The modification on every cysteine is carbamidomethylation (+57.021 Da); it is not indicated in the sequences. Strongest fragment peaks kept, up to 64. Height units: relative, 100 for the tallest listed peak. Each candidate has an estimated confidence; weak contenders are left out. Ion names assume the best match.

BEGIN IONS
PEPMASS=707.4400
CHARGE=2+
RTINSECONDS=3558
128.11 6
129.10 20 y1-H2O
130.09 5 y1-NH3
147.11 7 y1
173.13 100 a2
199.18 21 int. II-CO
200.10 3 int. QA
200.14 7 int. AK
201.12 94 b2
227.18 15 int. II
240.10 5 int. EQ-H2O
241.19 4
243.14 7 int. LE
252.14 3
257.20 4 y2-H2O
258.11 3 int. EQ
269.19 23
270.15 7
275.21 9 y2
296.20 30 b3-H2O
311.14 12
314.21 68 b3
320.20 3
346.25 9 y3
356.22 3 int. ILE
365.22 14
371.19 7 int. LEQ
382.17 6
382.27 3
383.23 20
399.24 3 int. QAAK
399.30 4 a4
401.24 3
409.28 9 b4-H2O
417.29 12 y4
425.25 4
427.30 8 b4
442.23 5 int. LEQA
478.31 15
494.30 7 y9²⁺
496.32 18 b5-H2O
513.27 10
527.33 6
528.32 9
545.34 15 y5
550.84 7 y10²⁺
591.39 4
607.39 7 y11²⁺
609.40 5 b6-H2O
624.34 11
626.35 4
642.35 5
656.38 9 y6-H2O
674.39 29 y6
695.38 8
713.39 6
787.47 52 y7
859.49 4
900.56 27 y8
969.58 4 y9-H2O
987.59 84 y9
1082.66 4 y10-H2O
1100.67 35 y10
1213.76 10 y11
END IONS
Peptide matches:
* SIILSILEQAAKK	0.99
PTMs: none
Elemental formula: C64H116N16O19
Theoretical neutral mass: 1412.8603 Da
Precursor error: +3.7 ppm

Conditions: Species sampled: Homo sapiens. Fragmentation mode: HCD.